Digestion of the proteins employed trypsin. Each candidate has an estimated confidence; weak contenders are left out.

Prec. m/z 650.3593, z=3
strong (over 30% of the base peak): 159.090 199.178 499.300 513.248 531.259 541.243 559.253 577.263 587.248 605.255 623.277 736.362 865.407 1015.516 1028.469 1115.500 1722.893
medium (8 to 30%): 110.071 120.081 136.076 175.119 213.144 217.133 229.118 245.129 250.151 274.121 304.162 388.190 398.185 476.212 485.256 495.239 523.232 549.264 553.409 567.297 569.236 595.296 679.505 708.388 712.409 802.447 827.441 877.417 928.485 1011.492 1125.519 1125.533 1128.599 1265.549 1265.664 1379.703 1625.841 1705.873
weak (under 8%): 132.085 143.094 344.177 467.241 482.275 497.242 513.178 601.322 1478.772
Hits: {"ILPFVNHLSTDNVPNIR": 0.99}
PTMs: none; Theoretical neutral mass: 1948.0530 Da; Order not fixed by the main ion series: N12-V13, P14-I16
Annotation: imm. H = 110.071, imm. F = 120.081, y1 = 175.119, a2 = 199.178, y4++ = 250.151, y4-NH3 = 482.275, y4 = 499.300, int. PFVNH = 595.296, y6 = 712.409, y7 = 827.441, y8 = 928.485, y9 = 1015.516, y10 = 1128.599, y11 = 1265.664, y12 = 1379.703, y13 = 1478.772, y14 = 1625.841, y15-NH3 = 1705.873, y15 = 1722.893
Another precursor seems to contribute: WSYEIFGDER (2+, m/z 651.29): y2 = 304.162, y4 = 476.212, y5 = 623.277, y6 = 736.362, y7 = 865.407, y8 = 1028.469, y9 = 1115.500